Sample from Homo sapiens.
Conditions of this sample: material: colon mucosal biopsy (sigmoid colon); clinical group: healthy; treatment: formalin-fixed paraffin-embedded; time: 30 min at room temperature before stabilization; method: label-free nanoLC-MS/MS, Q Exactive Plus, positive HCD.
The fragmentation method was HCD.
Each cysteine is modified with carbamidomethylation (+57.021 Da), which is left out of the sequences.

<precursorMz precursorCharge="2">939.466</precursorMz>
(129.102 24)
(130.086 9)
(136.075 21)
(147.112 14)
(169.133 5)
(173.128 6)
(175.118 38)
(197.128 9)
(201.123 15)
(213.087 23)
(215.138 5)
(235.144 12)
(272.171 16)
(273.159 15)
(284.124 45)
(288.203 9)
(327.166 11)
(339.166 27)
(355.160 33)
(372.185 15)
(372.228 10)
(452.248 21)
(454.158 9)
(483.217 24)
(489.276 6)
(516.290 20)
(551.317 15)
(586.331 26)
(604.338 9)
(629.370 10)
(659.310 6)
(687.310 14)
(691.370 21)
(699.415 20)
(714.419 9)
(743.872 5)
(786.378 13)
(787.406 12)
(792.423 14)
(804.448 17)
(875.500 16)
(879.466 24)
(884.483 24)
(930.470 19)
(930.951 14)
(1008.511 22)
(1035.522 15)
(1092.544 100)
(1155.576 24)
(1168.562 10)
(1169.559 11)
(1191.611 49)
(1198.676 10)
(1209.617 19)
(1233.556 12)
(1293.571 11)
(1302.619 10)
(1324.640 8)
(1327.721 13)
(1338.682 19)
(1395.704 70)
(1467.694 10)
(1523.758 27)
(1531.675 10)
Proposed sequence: PDAAQGFVGCALSSTIQR [near certain]
Modified residues: only the fixed ones
Formula: C79H128N24O27S
Share of listed intensity explained: 53%
Protein: Methanethiol oxidase (SELENBP1, Q13228)
Location: 259-276
Protein's organism: Homo sapiens
Fragment ions:
173.128 → LS-CO internal
175.118 → y1
197.128 → TI-H2O internal
201.123 → LS internal
213.087 → b2
215.138 → TI internal
284.124 → b3
327.166 → a4
355.160 → b4
483.217 → b5
586.331 → y5-H2O
604.338 → y5
659.310 → a7
687.310 → b7
691.370 → y6
786.378 → b8
804.448 → y7
875.500 → y8
930.951 → precursor-NH3++
1035.522 → y9
1092.544 → y10
1191.611 → y11
1338.682 → y12
1395.704 → y13
1523.758 → y14